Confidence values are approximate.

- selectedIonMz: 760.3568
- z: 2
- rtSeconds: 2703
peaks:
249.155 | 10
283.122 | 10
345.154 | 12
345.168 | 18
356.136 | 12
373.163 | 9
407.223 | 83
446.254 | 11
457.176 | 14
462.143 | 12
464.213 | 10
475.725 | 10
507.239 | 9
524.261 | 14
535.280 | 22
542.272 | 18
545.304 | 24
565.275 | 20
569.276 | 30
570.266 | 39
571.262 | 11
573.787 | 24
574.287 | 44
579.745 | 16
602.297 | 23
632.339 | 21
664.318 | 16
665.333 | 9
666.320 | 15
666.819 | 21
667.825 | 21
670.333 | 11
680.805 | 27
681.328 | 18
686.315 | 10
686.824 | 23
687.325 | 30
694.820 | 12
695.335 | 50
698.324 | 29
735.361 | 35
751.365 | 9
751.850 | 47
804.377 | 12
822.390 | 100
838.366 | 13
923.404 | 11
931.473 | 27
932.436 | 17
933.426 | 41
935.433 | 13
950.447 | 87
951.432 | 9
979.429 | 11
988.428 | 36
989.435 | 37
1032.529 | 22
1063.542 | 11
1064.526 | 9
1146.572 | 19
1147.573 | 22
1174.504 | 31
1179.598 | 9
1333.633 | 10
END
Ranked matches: unassigned
Observed mass: 1518.699 Da

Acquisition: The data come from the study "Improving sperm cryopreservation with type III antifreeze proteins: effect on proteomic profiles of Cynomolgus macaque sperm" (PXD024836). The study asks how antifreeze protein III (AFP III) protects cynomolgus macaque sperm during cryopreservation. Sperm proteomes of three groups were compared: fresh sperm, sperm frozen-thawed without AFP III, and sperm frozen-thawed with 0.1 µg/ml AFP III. Sample details: organism: Macaca fascicularis; material: sperm. The proteins were cleaved with trypsin. Instrument for these spectra: timsTOF Pro.